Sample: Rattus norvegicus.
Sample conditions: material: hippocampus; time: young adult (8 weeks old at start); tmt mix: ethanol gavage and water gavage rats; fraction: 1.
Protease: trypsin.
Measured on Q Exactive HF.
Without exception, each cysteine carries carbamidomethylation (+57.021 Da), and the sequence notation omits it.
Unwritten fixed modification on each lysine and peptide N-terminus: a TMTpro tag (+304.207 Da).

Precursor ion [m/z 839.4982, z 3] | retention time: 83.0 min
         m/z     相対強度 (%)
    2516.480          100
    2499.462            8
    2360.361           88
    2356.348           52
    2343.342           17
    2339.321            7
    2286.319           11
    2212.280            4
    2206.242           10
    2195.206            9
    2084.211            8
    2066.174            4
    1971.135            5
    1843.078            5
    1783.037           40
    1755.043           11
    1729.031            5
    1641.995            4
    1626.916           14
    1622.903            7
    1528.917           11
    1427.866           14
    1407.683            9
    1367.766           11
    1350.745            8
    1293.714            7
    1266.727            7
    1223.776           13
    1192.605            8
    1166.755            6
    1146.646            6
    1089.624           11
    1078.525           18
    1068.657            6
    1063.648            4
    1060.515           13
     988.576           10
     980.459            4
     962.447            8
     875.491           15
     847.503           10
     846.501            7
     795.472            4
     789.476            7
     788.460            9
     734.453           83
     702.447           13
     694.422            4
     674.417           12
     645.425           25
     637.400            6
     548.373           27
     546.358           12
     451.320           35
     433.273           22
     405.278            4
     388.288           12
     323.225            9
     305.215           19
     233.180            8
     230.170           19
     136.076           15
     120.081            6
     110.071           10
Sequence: QLQNSLTGFGKPWK
Reliability: 0.99
Molecular formula: C98[13C]21H189N23[15N]6O29
Mass error: -0.2 ppm
Cleavages seen: 13 of 13
Source protein: threonine--tRNA ligase (Tars3, A0A8I6AAW1)
Protein positions: 585-598
Species: Rattus norvegicus
Precursor neutral mass: 2515.473 Da
Order not fixed by the main ion series: none
Fragment ions: 120.081 is F immonium, 305.215 is cleaved tag, 405.278 is a1, 433.273 is b1, 451.320 is y1, 546.358 is b2, 637.400 is y2, 674.417 is b3, 694.422 is int GFGK, 734.453 is y3, 788.460 is b4, 875.491 is b5, 988.576 is b6, 1089.624 is b7, 1146.646 is b8, 1166.755 is y4, 1223.776 is y5, 1293.714 is b9, 1350.745 is b10, 1427.866 is y7, 1528.917 is y8, 1641.995 is y9, 1729.031 is y10, 1755.043 is a11, 1783.037 is b11, 1843.078 is y11, 1971.135 is y12, 2066.174 is b13, 2084.211 is y13, 2516.480 is precursor